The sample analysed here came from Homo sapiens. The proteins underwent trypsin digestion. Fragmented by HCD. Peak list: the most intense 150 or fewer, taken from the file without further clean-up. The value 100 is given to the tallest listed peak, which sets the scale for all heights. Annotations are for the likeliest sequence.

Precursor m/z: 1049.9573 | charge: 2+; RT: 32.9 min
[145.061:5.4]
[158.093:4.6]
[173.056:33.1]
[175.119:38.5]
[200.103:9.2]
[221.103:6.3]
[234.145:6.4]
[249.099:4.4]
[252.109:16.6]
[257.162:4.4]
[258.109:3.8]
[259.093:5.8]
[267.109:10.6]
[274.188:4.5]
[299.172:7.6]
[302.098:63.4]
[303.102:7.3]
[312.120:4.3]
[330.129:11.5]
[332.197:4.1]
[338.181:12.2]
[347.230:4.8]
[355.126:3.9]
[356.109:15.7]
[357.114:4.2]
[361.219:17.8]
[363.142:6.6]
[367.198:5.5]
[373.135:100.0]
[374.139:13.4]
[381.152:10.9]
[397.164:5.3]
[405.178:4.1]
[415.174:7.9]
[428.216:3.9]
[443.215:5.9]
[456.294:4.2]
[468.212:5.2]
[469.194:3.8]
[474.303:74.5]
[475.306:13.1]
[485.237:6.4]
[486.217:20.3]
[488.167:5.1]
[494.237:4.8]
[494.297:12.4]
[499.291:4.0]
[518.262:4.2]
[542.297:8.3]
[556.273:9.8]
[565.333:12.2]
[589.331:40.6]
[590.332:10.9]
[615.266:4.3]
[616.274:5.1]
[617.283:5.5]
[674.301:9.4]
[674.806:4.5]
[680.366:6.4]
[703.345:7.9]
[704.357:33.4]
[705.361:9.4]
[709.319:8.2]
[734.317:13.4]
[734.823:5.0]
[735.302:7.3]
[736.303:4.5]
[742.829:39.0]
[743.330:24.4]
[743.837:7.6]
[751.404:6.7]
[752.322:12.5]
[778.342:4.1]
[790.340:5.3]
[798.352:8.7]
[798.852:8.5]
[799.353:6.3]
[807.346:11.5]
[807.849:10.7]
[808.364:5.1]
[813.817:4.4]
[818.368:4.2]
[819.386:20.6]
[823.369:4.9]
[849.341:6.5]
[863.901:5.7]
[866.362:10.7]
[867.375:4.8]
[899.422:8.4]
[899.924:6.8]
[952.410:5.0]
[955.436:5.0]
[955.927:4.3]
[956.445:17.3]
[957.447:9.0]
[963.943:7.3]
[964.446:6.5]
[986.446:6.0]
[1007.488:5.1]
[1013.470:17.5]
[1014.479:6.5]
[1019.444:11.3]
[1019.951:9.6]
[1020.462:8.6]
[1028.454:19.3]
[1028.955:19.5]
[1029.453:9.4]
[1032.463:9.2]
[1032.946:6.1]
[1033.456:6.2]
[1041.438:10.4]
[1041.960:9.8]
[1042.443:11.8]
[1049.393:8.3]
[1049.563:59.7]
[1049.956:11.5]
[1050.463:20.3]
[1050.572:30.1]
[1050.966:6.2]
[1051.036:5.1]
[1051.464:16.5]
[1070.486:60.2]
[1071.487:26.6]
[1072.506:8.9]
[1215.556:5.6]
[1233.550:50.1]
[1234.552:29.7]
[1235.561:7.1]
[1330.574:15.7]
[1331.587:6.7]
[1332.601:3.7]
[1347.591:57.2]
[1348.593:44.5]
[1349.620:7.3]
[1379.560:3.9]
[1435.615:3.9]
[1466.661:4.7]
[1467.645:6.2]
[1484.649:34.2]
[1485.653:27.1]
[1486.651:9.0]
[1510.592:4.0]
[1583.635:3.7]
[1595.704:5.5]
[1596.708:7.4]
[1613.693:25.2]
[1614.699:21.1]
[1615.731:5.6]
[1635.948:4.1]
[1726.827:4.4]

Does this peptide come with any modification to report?
Yes. Mods: carbamylation on the N-terminus.

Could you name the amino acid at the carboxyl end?
Arginine, written R.

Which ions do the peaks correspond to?
175.12 y1, 274.19 y2, 361.22 y3, 474.30 y4, 589.33 y5, 704.36 y6, 819.39 y7, 956.45 y8, 1013.47 y9, 1070.49 y10, 1233.55 y11, 617.28 y11(2+), 1347.59 y12, 674.30 y12(2+), 1484.65 y13, 742.83 y13(2+), 1613.69 y14, 807.35 y14(2+), 863.90 y15(2+), 173.06 b1, 302.10 b2, 373.14 b3, 486.22 b4, 615.27 b5, 752.32 b6, 866.36 b7, 1510.59 b13, 158.09 y1-NH3, 257.16 y2-NH3, 456.29 y4-H2O, 1330.57 y12-NH3, 798.35 y14-H2O(2+), 355.13 b3-H2O, 468.21 b4-H2O, 734.32 b6-H2O, 849.34 b7-NH3, 145.06 a1, 1041.44 precursor-NH3(2+), 1049.96 precursor(2+), 249.10 EH-H2O internal, 252.11 HN internal, 267.11 EH internal, 363.14 EHN-H2O internal, 381.15 EHN internal, 415.17 HNY internal, 443.22 EAIE internal, 494.24 IEHN internal, 303.10 b2+i, 374.14 b3+i, 475.31 y4+i, 590.33 y5+i, 674.81 y12(2+)+i, 705.36 y6+i, 743.33 y13(2+)+i, 743.84 y13(2+)+2i, 798.85 y14-H2O(2+)+i, 799.35 y14-H2O(2+)+2i, 807.85 y14(2+)+i, 957.45 y8+i, 1014.48 y9+i, 1050.46 precursor(2+)+i, 1050.97 precursor(2+)+2i, 1071.49 y10+i, 1234.55 y11+i, 1235.56 y11+2i, 1331.59 y12-NH3+i, 1332.60 y12-NH3+2i, 1348.59 y12+i, 1485.65 y13+i, 1486.65 y13+2i, 1614.70 y14+i

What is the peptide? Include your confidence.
{"(+43.01)-EEAIEHNYGGHDDDLSVR": "99%"}